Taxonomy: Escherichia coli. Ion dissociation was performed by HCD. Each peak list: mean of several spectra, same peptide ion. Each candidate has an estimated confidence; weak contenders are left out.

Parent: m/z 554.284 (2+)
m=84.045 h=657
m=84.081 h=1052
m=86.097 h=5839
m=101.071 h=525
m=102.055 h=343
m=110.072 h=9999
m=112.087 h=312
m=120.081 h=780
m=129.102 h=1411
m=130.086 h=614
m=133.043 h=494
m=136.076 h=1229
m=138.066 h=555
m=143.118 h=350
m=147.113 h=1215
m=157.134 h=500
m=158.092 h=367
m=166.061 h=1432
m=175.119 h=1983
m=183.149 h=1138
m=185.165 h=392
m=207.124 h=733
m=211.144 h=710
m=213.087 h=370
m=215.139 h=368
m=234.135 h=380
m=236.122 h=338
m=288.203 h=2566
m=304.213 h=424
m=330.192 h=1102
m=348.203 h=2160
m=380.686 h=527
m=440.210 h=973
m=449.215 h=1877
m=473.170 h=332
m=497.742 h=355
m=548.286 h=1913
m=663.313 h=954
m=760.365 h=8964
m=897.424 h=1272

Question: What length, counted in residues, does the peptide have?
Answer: 9 amino acid residues.

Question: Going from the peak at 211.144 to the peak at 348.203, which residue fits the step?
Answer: With a residue mass of 137.059, histidine (H) matches the gap of 137.059.

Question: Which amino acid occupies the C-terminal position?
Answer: Arginine, symbol R.

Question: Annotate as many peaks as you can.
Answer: y1 at 175.12, y2 at 288.20, y4 at 548.29, y5 at 663.31, y6 at 760.37, y6^2 at 380.69, y7 at 897.42, y7^2 at 449.22, y8^2 at 497.74, b2 at 211.14, b3 at 348.20, y1-NH3 at 158.09, y7-H2O^2 at 440.21, b3-H2O at 330.19, a2 at 183.15, int. PD at 213.09, int. PDME at 473.17, immonium E-H2O at 84.05, immonium L/I at 86.10, immonium E at 102.06, immonium H at 110.07, immonium R-NH3 at 112.09

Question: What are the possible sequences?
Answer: LPHPDMEIR [firm]

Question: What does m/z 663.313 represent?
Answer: The peak at m/z 663.313 is y5: the last 5 residues (DMEIR), charge 1+.

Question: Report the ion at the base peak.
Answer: Identity of m/z 110.072: immonium H - the immonium ion of histidine.

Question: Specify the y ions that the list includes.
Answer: y1, y2, y4, y5, y6, y7 and y8.

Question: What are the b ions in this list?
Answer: b2 and b3.